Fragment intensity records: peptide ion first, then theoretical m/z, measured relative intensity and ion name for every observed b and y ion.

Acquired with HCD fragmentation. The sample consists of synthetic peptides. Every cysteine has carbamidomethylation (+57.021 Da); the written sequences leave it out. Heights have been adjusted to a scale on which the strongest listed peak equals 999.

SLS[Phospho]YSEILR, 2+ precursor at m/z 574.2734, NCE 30
175.119 240 y1+
201.123 569 b2+
288.203 170 y2+
368.122 120 b3+
401.287 200 y3+
530.330 210 y4+
617.362 999 y5+
780.425 509 y6+
947.423 729 y7+

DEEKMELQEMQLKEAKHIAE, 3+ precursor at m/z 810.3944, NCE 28
148.060 171 y1+
219.098 285 y2+
245.077 656 b2+
332.182 185 y3+
374.119 371 b3+
463.259 86 y8++
469.241 442 y4+
502.214 243 b4+
519.801 86 y9++
566.745 171 b9++
583.830 71 y10++
597.336 157 y5+
632.265 71 b10++
633.255 300 b5+
649.350 214 y11++
668.373 214 y6+
713.872 114 y12++
762.297 271 b6+
777.901 228 y13++
797.415 385 y7+
834.443 385 y14++
875.382 228 b7+
881.405 128 b14++
898.964 727 y15++
916.924 143 b15++
925.510 428 y8+
964.484 999 y16++
980.971 271 b16++
1003.440 171 b8+
1028.532 243 y17++
1038.594 157 y9+
1093.053 100 y18++
1106.043 128 b18++
1132.483 214 b9+
1391.582 71 b11+

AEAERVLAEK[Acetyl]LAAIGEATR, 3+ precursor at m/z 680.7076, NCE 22
175.119 30 y1+
201.087 50 b2+
272.124 10 b3+
276.167 50 y2+
323.680 30 y6++
347.204 50 y3+
359.198 30 y7++
394.717 50 y8++
420.732 10 b8++
451.259 30 y9++
476.246 150 y4+
533.268 999 y5+
536.311 40 y10++
557.268 20 b5+
570.306 709 b10++
600.833 40 y11++
626.848 490 b11++
636.351 40 y12++
646.352 450 y6+
656.336 20 b6+
662.367 659 b12++
697.886 719 b13++
717.389 549 y7+
754.428 170 b14++
769.420 140 b7+
782.938 50 b15++
788.426 589 y8+
840.457 100 b8+
882.978 10 b17++
884.999 10 y16++
901.510 190 y9+
920.518 60 y17++
969.500 70 b9+
1071.616 20 y10+
1139.605 130 b10+
1252.690 50 b11+
1323.727 20 b12+
1394.764 40 b13+

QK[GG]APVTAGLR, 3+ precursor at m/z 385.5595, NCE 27
175.119 110 y1+
208.634 30 y4++
221.624 10 b3++
259.158 50 y5++
270.150 60 b4++
288.203 40 y2+
319.685 10 b5++
345.224 559 y3+
357.219 10 y7++
370.208 10 b6++
371.204 40 b2+
416.262 669 y4+
442.241 130 b3+
517.309 999 y5+
539.294 20 b4+
616.378 40 y6+
638.362 100 b5+
713.430 30 y7+
739.410 20 b6+

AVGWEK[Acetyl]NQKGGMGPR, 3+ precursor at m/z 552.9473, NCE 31
171.113 120 b2+
175.119 10 y1+
228.134 20 b3+
272.172 20 y2+
329.193 30 y3+
351.689 10 y7++
472.740 40 y9++
517.255 30 y5+
543.256 30 b5+
557.793 200 y10++
574.277 160 y6+
622.314 350 y11++
702.372 70 y7+
715.354 110 y12++
743.865 999 y13++
793.399 30 y14++
830.430 40 y8+
944.473 100 y9+
1114.579 40 y10+
1243.621 30 y11+

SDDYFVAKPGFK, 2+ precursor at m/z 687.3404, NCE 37
147.113 50 y1+
203.066 240 b2+
294.181 70 y2+
318.093 689 b3+
351.203 70 y3+
447.266 20 y8++
448.255 999 y4+
481.157 60 b4+
576.350 100 y5+
628.225 30 b5+
647.388 160 y6+
746.456 150 y7+
893.524 110 y8+
1056.588 10 y9+

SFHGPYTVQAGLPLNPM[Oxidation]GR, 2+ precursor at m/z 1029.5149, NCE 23
372.167 280 b3+
429.188 210 b4+
476.229 310 y4+
590.271 60 y5+
790.352 70 b7+
800.408 769 y7+
843.935 320 y16++
889.420 220 b8+
912.465 999 y17++
913.492 50 y8+
970.514 260 y9+
1017.479 210 b9+
1041.551 170 y10+
1088.516 230 b10+
1169.609 190 y11+
1258.621 549 b12+
1468.758 70 b14+
1629.842 60 y15+
1686.863 60 y16+

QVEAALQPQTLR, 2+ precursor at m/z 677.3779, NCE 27
175.119 80 y1+
228.134 170 b2+
288.203 30 y2+
357.177 90 b3+
389.251 30 y3+
428.214 50 b4+
499.251 80 b5+
612.335 60 b6+
614.362 999 y5+
740.394 40 b7+
742.421 490 y6+
855.505 460 y7+
926.542 340 y8+
997.579 300 y9+
1126.621 629 y10+
1225.690 40 y11+

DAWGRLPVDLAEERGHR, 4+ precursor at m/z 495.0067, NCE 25
175.119 20 y1+
187.071 90 b2+
327.675 20 y5++
350.182 10 b6++
373.151 20 b3+
392.196 10 y6++
398.709 30 b7++
426.890 50 y11+++
427.715 30 y7++
484.257 70 y8++
516.618 10 y13+++
535.625 549 y14+++
541.771 200 y9++
586.273 20 b5+
591.305 50 y10++
597.652 999 y15+++
621.331 20 y16+++
639.831 50 y11++
699.357 30 b6+

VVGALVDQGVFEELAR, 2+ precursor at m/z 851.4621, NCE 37
175.119 390 y1+
199.144 470 b2+
246.156 130 y2+
256.166 999 b3+
327.203 549 b4+
359.240 290 y3+
440.287 260 b5+
488.283 300 y4+
539.355 20 b6+
617.325 130 y5+
764.394 340 y6+
863.462 100 y7+
920.484 490 y8+
1048.542 589 y9+
1163.569 789 y10+
1262.638 509 y11+
1375.722 210 y12+
1446.759 30 y13+
1503.780 210 y14+

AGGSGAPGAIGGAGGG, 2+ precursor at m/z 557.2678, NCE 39
129.066 440 b2+
133.061 999 y2+
186.087 519 b3+
190.082 959 y3+
261.119 220 y4+
273.119 170 b4+
318.141 130 y5+
330.141 410 b5+
375.162 350 y6+
401.178 250 b6+
488.246 220 y7+
498.231 60 b7+
555.252 180 b8+
559.283 30 y8+
626.289 360 b9+
713.358 420 y10+
739.373 60 b10+
853.416 120 b12+

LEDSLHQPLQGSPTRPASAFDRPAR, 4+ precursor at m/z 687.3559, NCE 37
175.119 114 y1+
243.134 229 b2+
250.159 229 y4++
343.209 166 y3+
358.161 104 b3+
412.201 10 b7++
445.193 83 b4+
499.310 177 y4+
510.271 21 y14+++
529.278 52 y15+++
544.286 83 y10++
558.277 31 b5+
571.964 83 y16+++
609.659 104 y17+++
609.983 83 b17+++
642.010 999 y18+++
684.696 83 y19+++
695.336 114 b6+
721.387 52 y13++
730.382 62 y20+++
793.413 135 y15++
823.394 104 b7+
830.426 31 b15++
835.430 31 y23+++
857.443 114 y16++
878.444 21 y24+++
913.985 73 y17++
914.471 83 b17++
962.511 260 y18++
1026.540 42 y19++